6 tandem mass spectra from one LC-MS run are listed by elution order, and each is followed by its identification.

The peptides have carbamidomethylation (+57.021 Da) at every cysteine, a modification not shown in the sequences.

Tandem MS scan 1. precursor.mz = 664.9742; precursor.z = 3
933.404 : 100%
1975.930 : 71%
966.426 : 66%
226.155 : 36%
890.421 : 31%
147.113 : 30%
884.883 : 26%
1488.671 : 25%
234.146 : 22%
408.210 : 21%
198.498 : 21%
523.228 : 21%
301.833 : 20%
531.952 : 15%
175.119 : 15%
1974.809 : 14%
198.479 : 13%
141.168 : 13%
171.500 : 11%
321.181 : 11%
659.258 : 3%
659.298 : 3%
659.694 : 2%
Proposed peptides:
- KPGQTFCAHSNIEDSSSK - 0.90
Calculated monoisotopic mass: 1991.9007 Da
Backbone bonds with an ion: 8 of 17
Order not shown by the fragments: K1-P2, G3-A8, S10-E13
Annotated peaks: 966.43: y9 | 226.16: b2 | 890.42: b8 | 147.11: y1 | 234.15: y2 | 408.21: y4 | 523.23: y5 | 321.18: y3 | 659.30: parent-NH3^3

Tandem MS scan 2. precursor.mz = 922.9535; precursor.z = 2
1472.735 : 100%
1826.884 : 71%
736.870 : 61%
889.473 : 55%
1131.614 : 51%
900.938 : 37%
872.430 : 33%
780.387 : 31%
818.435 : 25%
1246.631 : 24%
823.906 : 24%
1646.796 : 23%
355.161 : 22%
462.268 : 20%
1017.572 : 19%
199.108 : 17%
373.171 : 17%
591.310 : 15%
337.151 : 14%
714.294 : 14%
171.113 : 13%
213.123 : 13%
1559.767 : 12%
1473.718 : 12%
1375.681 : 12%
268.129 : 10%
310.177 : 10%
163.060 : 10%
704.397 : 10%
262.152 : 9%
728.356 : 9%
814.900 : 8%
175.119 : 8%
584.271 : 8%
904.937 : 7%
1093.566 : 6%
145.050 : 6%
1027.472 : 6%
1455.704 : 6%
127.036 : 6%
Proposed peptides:
- TPSSPEDNKANLETVSR - 0.99
Calculated monoisotopic mass: 1843.8912 Da
Backbone bonds with an ion: 15 of 16
Order not shown by the fragments: T14-V15
Annotated peaks: 1472.74: y13 | 736.87: y13^2 | 889.47: y8 | 1131.61: y10 | 872.43: y16^2 | 780.39: y14^2 | 818.44: y7 | 1246.63: y11 | 823.91: y15^2 | 1646.80: y15 | 355.16: b4-H2O | 462.27: y4 | 1017.57: y9 | 199.11: b2 | 373.17: b4 | 591.31: y5 | 714.29: b7 | 171.11: a2 | 1559.77: y14 | 1375.68: y12 | 268.13: b3-H2O | 704.40: y6 | 262.15: y2 | 728.36: y13-NH3^2 | 814.90: y15-H2O^2 | 175.12: y1 | 584.27: int. PEDNK | 1027.47: b10 | 1455.70: y13-NH3

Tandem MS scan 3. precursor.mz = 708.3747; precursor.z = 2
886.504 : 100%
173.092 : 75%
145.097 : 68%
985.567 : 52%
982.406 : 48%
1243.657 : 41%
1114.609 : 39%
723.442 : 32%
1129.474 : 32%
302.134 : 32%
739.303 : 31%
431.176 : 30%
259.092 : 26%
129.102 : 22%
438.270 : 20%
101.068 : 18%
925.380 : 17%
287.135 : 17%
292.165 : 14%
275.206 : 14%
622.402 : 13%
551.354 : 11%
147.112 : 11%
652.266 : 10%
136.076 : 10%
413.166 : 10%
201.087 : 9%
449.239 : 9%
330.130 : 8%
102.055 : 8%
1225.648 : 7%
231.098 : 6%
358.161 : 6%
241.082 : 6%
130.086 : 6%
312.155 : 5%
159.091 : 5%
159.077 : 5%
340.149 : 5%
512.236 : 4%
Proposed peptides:
- TAEEVYTALYKK - 0.99
Calculated monoisotopic mass: 1414.7344 Da
Backbone bonds with an ion: 9 of 11
Order not shown by the fragments: T1-A2, T7-A8
Annotated peaks: 886.50: y7 | 173.09: b2 | 145.10: a2 | 985.57: y8 | 1243.66: y10 | 1114.61: y9 | 723.44: y6 | 302.13: b3 | 431.18: b4 | 259.09: int. EE | 129.10: y1-H2O | 438.27: y3 | 292.17: int. YK | 275.21: y2 | 551.35: y4 | 147.11: y1 | 136.08: imm. Y | 413.17: b4-H2O | 201.09: int. AE | 449.24: int. YTAL | 330.13: int. AEE | 102.06: imm. E | 1225.65: y10-H2O | 231.10: int. EE-CO | 358.16: int. EEV | 241.08: int. EE-H2O | 130.09: y1-NH3 | 340.15: int. EEV-H2O | 512.24: b5-H2O

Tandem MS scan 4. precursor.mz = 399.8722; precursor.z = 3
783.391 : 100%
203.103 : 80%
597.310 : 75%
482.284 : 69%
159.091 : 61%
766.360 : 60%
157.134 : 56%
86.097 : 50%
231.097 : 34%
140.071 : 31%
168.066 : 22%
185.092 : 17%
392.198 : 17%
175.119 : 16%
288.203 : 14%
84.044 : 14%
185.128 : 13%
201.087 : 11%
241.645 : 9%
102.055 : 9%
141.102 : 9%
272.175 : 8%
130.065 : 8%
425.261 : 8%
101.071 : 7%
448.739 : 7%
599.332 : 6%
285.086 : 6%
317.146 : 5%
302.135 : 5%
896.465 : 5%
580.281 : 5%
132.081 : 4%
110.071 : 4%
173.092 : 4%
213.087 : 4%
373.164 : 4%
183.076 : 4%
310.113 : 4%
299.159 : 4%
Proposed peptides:
- TEALWDGHIR - 0.99
Calculated monoisotopic mass: 1196.5938 Da
Backbone bonds with an ion: 8 of 9
Order not shown by the fragments: T1-E2
Annotated peaks: 783.39: y6 | 203.10: a2 | 597.31: y5 | 482.28: y4 | 159.09: imm. W | 766.36: y6-NH3 | 157.13: int. AL-CO | 86.10: imm. L/I | 231.10: b2 | 392.20: y6^2 | 175.12: y1 | 288.20: y2 | 84.04: imm. E-H2O | 185.13: int. AL | 201.09: int. EA | 241.65: y4^2 | 102.06: imm. E | 425.26: y3 | 448.74: y7^2 | 302.14: b3 | 896.47: y7 | 580.28: y5-NH3 | 110.07: imm. H | 173.09: int. EA-CO | 213.09: b2-H2O | 183.08: int. EA-H2O | 310.11: int. DGH | 299.16: y5^2

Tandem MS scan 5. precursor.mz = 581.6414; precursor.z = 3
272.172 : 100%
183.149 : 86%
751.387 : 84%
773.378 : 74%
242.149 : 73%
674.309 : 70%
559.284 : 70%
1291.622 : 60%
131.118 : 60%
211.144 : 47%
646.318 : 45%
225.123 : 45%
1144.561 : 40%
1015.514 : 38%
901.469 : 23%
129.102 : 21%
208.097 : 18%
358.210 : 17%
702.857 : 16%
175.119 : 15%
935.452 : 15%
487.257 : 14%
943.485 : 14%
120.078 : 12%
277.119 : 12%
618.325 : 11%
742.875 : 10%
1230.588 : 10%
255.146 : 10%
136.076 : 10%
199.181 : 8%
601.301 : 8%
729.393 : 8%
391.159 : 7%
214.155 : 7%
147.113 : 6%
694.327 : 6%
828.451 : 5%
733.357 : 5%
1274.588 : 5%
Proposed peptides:
- IQPIFENKVDGTEPR - 0.99
Calculated monoisotopic mass: 1741.8999 Da
Backbone bonds with an ion: 11 of 14
Order not shown by the fragments: I1-Q2, G11-E13
Annotated peaks: 272.17: y2 | 183.15: int. PI-CO | 751.39: y13^2 | 773.38: y7 | 242.15: b2 | 674.31: y6 | 559.28: y5 | 1291.62: y11 | 211.14: int. PI | 646.32: y11^2 | 225.12: b2-NH3 | 1144.56: y10 | 1015.51: y9 | 901.47: y8 | 358.21: int. PIF | 702.86: y12^2 | 175.12: y1 | 487.26: int. PIFE | 120.08: imm. F | 277.12: int. FE | 742.88: y13-NH3^2 | 255.15: y2-NH3 | 601.30: int. PIFEN | 729.39: int. PIFENK | 391.16: int. FEN | 214.16: a2 | 1274.59: y11-NH3

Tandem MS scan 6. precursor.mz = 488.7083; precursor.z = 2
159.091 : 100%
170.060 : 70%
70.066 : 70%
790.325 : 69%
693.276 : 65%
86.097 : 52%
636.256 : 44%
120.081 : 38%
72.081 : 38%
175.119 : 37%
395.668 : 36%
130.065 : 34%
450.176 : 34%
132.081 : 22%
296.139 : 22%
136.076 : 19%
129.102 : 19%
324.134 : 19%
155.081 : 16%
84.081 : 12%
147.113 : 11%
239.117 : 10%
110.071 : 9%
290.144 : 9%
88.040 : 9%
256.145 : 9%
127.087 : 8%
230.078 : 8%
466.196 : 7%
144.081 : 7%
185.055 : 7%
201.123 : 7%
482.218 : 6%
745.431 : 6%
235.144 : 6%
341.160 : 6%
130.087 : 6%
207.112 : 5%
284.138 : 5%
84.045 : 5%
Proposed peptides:
- WPGWCDR - 0.99
Calculated monoisotopic mass: 975.4021 Da
Backbone bonds with an ion: 6 of 6
Order not shown by the fragments: none
Annotated peaks: 159.09: imm. W | 70.07: imm. P | 790.33: y6 | 693.28: y5 | 636.26: y4 | 175.12: y1 | 395.67: y6^2 | 450.18: y3 | 155.08: int. PG | 290.14: y2 | 88.04: imm. D | 256.15: a2 | 127.09: int. PG-CO | 341.16: b3 | 284.14: b2

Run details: Sample source (organism): Sordaria macrospora. Conditions of this sample: strain: R19027 (wild type); genotype: wild type; genome: PRJNA391581; material: mycelium; time: 7 days; medium: BMM liquid medium; method: trypsin digestion, pH 8. Digestion enzyme: trypsin.